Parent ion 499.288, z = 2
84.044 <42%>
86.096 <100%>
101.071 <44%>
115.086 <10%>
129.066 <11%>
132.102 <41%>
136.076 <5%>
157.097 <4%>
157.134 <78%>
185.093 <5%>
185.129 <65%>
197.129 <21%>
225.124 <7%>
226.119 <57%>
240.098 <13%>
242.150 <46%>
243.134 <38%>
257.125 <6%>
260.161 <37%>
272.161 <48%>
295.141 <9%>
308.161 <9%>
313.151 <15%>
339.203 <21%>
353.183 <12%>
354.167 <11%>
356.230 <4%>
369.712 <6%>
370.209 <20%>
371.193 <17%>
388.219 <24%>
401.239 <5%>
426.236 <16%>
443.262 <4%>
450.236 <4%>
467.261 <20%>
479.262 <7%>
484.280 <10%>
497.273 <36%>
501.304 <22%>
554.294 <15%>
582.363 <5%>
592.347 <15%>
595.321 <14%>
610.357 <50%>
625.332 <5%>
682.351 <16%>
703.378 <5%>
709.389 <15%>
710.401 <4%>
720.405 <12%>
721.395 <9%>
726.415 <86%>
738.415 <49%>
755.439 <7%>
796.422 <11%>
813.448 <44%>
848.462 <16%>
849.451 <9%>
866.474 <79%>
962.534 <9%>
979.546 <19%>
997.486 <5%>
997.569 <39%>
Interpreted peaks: 86.096 imm. L/I, 726.415 y6, 866.474 b8, 157.134 a2, 185.129 b2, 226.119 int. PQ, 610.357 b6, 738.415 b7, 272.161 b3, 242.150 y2-H2O, 813.448 y7, 101.071 imm. Q, 84.044 imm. Q-NH3, 132.102 y1, 997.569 prec, 243.134 y2-NH3, 260.161 y2, 497.273 b5, 388.219 y3, 501.304 y4, 339.203 int. PQL, 370.209 y3-H2O, 467.261 int. PQLQ, 371.193 y3-NH3, 426.236 int. LSPQ, 848.462 b8-H2O, 709.389 y6-NH3, 592.347 b6-H2O, 313.151 int. SPQ, 595.321 int. PQLQQ, 720.405 b7-H2O, 796.422 y7-NH3, 484.280 y4-NH3, 295.141 int. SPQ-H2O, 849.451 b8-NH3, 721.395 b7-NH3, 479.262 b5-H2O, 257.125 int. QQ, 582.363 a6, 185.093 int. SP, 157.097 int. SP-CO
Top hit: ALSPQLQQL, probability 99%
Mods: none
Theoretical neutral mass: 996.5604 Da
Protein: Proline-, glutamic acid- and leucine-rich protein 1 (PELP1, Q8IZL8)
Taxon: Homo sapiens
Observed mass: 996.561 Da

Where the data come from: The sample is from Homo sapiens. The sample: run type: fraction series; strain: SK-N-MC expressing HLA-A*02:01; material: cells; health: Ewing sarcoma; treatment: untreated; extract: HLA class I peptides (bb7.2 immunoprecipitation); fraction: 10. The experiment did not involve protease digestion of the sample. Instrument used: Orbitrap Fusion.